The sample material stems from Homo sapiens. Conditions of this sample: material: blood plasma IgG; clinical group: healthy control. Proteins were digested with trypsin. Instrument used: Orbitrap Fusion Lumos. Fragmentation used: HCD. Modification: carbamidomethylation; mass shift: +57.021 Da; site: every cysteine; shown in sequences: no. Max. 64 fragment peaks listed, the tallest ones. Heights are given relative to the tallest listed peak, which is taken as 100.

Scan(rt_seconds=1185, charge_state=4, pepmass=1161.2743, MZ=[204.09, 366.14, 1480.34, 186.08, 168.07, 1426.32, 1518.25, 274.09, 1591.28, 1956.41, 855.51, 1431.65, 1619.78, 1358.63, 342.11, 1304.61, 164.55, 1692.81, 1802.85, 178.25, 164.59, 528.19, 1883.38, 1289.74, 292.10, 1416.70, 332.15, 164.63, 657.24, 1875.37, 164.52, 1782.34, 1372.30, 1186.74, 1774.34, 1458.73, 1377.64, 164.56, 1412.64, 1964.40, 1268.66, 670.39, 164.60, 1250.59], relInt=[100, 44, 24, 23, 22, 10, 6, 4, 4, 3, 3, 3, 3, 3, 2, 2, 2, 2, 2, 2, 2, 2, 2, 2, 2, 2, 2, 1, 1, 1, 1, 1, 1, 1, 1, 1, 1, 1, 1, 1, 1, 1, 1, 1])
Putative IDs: unknown